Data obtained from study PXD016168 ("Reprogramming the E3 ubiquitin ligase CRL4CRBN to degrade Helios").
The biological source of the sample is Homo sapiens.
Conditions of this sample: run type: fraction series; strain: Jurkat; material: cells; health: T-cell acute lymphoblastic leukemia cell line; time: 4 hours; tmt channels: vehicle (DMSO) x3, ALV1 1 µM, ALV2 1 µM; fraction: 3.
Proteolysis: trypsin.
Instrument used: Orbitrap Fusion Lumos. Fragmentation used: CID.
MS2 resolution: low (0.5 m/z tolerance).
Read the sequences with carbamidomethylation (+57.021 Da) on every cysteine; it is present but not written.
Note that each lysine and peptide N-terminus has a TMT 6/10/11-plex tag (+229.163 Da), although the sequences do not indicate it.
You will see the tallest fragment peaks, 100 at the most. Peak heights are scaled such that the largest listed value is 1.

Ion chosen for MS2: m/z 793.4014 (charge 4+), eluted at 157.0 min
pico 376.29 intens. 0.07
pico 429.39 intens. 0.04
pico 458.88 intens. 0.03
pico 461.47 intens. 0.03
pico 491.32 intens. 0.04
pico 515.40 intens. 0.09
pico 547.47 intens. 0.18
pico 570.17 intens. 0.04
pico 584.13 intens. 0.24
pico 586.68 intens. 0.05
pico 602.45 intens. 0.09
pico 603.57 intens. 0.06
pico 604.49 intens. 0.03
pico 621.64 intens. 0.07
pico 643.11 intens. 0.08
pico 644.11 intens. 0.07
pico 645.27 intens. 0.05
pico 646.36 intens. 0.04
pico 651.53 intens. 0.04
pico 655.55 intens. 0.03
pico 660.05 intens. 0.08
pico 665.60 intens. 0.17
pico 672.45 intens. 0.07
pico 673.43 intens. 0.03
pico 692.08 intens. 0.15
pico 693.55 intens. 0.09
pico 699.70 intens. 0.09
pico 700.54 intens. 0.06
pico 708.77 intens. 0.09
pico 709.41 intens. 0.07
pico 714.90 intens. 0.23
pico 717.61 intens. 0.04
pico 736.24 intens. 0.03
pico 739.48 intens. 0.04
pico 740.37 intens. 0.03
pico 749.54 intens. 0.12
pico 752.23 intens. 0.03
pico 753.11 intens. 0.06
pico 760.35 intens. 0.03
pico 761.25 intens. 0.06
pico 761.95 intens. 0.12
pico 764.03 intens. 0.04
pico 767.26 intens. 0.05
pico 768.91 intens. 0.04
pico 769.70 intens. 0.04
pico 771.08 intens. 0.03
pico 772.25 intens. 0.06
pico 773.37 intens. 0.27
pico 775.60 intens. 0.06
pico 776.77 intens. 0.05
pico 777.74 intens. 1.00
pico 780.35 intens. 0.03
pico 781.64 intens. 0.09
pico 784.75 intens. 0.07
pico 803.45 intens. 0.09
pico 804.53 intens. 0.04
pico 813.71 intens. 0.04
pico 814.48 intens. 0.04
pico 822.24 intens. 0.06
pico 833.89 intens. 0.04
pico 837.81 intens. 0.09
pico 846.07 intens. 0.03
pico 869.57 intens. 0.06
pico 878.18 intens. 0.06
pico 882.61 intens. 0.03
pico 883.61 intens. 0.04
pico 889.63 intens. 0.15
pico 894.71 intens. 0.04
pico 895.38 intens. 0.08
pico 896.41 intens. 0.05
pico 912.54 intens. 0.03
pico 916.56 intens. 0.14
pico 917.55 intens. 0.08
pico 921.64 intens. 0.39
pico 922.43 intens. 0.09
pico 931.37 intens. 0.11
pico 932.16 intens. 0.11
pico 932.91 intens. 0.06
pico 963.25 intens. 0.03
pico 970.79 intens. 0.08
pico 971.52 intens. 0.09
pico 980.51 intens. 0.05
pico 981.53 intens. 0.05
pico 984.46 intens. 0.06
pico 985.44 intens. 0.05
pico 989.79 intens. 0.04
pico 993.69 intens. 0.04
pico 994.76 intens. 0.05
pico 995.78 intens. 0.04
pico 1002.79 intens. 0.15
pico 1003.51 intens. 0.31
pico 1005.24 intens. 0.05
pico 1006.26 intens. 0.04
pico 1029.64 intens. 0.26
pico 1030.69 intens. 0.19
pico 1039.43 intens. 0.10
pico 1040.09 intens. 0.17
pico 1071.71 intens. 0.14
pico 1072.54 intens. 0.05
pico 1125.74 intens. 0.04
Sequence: LLSEMLLHYSQEDSSDGDRELM[Oxidation]K
How sure: confident
Other candidates: n/a
Elemental formula: C129[13C]8H222N32[15N]2O47S2
Theoretical neutral mass: 3169.5677 Da
Taxon: Homo sapiens
What each peak is:
376.29,y1
547.47,y7 2+
692.08,y10 2+
749.54,y11 2+
1071.71,y16 2+
714.90,y16 3+
672.45,b4
803.45,b5
916.56,b6
1029.64,b7
584.13,b8 2+
665.60,b9 2+
773.37,b11 2+
837.81,b12 2+
895.38,b13 2+
1039.43,b16 2+
515.40,a3 or b7 2+
921.64,y5 or y14 2+
673.43,b4 M+1
804.53,b5 M+1
917.55,b6 M+1
1030.69,b7 M+1